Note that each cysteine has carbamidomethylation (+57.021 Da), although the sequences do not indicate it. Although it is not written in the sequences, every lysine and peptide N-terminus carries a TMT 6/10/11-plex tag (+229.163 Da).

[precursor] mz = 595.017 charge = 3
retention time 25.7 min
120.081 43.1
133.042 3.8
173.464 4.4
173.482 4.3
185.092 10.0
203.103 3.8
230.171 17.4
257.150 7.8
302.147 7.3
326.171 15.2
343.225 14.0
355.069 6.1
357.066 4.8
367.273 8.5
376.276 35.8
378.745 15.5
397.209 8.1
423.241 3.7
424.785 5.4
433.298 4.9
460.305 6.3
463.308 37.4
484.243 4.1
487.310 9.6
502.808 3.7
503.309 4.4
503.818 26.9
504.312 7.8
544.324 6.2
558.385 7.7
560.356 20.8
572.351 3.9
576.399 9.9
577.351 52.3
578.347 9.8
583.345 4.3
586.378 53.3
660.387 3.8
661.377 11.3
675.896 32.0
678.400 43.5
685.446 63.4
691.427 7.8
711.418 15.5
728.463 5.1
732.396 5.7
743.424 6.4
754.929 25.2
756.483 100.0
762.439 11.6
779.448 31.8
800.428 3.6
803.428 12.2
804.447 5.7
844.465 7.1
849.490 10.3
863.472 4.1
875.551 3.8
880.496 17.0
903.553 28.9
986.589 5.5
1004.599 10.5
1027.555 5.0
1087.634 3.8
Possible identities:
1) VGTVVAFTTTNSK [firm]
Elemental formula: C74[13C]8H137N17[15N]2O24; Monoisotopic mass: 1782.0293 Da; Intensity explained: 62%; Source protein: Centromere protein J C-terminal domain-containing protein (CHLRE_06g303200v5, A0A2K3DR82); Observed mass: 1782.029 Da
Peak labels:
  376.276 y(1)
  463.308 y(2)
  577.351 y(3)
  678.400 y(4)
  779.448 y(5)
  880.496 y(6)
  1027.555 y(7)
  487.310 b(3)
  586.378 b(4)
  685.446 b(5)
  756.483 b(6)
  903.553 b(7)
  1004.599 b(8)
  660.387 y(4)-H2O
  661.377 y(4)-NH3
  863.472 y(6)-NH3
  986.589 b(8)-H2O
  1087.634 b(9)-H2O
  558.385 a(4)
  875.551 a(7)
  185.092 int. TT-H2O
  203.103 int. TT
  120.081 imm. F
  230.171 whole tag

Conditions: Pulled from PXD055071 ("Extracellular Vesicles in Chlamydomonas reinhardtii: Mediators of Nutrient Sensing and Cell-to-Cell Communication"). The sample derives from Chlamydomonas reinhardtii. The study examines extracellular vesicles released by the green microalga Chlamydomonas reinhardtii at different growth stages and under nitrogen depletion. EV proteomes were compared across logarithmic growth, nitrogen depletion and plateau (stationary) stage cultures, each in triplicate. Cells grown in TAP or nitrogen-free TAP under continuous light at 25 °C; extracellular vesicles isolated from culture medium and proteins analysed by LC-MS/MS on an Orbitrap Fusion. Sample conditions: material: extracellular vesicles from culture medium. Peptides were produced with trypsin as the protease. Fragmentation by HCD; spectra measured on Orbitrap Fusion.